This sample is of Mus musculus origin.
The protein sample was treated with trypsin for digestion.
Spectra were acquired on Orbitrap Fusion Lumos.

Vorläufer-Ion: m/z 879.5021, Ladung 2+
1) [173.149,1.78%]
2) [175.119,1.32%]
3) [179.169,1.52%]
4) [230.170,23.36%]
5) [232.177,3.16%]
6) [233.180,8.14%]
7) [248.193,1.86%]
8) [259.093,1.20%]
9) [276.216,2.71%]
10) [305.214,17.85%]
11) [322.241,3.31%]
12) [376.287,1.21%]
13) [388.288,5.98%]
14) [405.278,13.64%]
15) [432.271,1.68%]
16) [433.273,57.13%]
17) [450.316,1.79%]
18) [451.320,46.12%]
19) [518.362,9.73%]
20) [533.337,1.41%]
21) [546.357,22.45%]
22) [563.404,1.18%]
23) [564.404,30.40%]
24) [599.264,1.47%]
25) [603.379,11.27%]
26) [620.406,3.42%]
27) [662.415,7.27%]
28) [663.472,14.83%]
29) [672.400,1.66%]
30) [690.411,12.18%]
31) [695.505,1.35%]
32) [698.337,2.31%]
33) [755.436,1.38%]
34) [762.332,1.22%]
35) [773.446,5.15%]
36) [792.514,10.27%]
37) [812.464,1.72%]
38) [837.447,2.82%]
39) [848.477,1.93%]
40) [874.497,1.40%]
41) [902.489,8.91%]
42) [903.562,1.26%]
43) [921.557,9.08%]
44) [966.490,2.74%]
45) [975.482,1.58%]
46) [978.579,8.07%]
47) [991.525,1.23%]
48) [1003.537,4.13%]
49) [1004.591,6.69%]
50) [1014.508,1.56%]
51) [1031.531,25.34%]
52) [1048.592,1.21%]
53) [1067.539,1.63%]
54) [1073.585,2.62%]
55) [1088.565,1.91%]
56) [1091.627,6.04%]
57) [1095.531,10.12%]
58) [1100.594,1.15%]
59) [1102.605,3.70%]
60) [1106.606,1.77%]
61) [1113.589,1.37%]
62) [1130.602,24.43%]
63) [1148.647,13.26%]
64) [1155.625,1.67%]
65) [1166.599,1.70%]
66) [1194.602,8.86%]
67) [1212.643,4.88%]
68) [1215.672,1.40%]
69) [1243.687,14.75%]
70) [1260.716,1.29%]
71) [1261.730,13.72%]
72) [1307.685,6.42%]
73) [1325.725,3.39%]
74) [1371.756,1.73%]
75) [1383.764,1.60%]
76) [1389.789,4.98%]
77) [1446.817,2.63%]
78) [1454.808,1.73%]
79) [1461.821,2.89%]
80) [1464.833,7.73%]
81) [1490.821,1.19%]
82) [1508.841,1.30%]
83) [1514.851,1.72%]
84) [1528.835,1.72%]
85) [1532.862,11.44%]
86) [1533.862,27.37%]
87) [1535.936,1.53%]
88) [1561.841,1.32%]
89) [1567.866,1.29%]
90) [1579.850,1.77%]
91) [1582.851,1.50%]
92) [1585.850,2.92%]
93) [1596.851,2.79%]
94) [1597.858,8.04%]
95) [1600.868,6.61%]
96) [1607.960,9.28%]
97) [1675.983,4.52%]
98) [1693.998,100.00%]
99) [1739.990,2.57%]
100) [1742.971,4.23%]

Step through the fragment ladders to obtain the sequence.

A neutral mass of 1756.990 Da follows from the precursor at m/z 879.5021 with charge 2+.

The y-ion series, read from the C-terminus, with a start of 19.018 (water plus a proton):
y1 451.320: +432.302 = K(+304.21)
y2 564.404: +113.084 = L/I
y3 663.472: +99.068 = V
y4 792.514: +129.042 = E
y5 921.557: +129.043 = E
y7 1155.625: +234.068 = a gap that could be C + M, or M(+15.99) + S
y8 1212.643: +57.018 = G
y9 1325.725: +113.082 = L/I
Gap between the last y ion and the whole peptide (MH+): 432.27 = Q with the terminal +304.21

From a start of one proton (1.007), the b ions read from the N-terminal end:
b1 433.273: +432.266 = Q with the terminal +304.21
b2 546.357: +113.084 = L/I
b3 603.379: +57.022 = G
b4 690.411: +87.032 = S
b5 837.447: +147.036 = M(+15.99)
b6 966.490: +129.043 = E
b7 1095.531: +129.041 = E
b8 1194.602: +99.071 = V
b9 1307.685: +113.083 = L/I
Between the last b ion and the whole peptide (MH+ - H2O): 432.30 = K(+304.21)

With a calculated mass of 1756.989 Da, [+304.2071]-QLGSM[+15.9949]EEVLK[+304.2071] is the matched peptide. The mass differences alone cannot distinguish L from I.

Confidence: 0.99
Assigned peaks:
- y(1), 451.320
- y(2), 564.404
- y(3), 663.472
- y(4), 792.514
- y(5), 921.557
- y(7), 1155.625
- y(8), 1212.643
- y(9), 1325.725
- b(1), 433.273
- b(2), 546.357
- b(3), 603.379
- b(4), 690.411
- b(5), 837.447
- b(6), 966.490
- b(7), 1095.531
- b(8), 1194.602
- b(9), 1307.685
- y(6)-64, 1004.591
- y(7)-64, 1091.627
- y(8)-64, 1148.647
- y(9)-64, 1261.730
- b(4)-18, 672.400
- b(5)-64, 773.446
- b(6)-64, 902.489
- b(7)-64, 1031.531
- b(8)-64, 1130.602
- b(9)-64, 1243.687
- a(1), 405.278
- a(2), 518.362
- a(4), 662.415
- a(7), 1067.539
- a(8), 1166.599
- intact tag, 305.214